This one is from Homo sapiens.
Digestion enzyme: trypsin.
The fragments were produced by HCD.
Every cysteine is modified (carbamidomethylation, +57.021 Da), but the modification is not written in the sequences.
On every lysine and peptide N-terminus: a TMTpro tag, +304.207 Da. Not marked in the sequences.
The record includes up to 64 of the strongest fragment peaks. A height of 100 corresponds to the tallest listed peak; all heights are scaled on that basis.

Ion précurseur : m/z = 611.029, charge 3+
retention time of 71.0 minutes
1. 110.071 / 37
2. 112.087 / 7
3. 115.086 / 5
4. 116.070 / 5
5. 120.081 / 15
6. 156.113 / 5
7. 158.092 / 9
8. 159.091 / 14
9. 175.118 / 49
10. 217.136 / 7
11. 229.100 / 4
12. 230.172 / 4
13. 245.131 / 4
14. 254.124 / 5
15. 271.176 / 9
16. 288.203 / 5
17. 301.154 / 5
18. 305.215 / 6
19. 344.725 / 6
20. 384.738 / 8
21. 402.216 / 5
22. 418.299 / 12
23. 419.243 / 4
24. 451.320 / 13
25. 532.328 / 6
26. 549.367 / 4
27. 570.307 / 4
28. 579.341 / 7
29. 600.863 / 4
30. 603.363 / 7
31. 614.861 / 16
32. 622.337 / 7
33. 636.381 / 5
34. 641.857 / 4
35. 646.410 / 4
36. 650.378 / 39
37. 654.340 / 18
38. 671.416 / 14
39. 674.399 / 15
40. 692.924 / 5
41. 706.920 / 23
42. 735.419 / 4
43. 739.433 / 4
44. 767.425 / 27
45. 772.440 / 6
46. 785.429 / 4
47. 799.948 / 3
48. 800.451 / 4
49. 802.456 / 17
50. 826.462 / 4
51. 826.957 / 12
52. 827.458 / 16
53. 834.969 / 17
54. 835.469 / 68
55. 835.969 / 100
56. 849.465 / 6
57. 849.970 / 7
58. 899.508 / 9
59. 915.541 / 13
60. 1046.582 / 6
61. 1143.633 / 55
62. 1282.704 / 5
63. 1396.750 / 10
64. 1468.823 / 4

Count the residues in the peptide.
Peptide length = 13 residues.

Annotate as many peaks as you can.
mz,ion
112.087,imm. R-NH3
158.092,y1-NH3
175.118,y1
217.136,internal ML-CO
229.100,internal PM
245.131,internal ML
271.176,y2-NH3
288.203,y2
305.215,cleaved tag
344.725,b3^2+
384.738,b4-NH3^2+
402.216,y3-NH3
418.299,b1
419.243,y3
532.328,y4
579.341,b7^2+
603.363,y5
614.861,b8^2+
650.378,b9^2+
671.416,b3-NH3
674.399,y6
706.920,b10^2+
772.440,b11^2+
785.429,y7-NH3
802.456,y7
899.508,b5-NH3
915.541,y8
1046.582,y9
1143.633,y10
1396.750,y12-NH3

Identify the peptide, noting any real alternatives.
- INRPMLQAALMLR - 0.99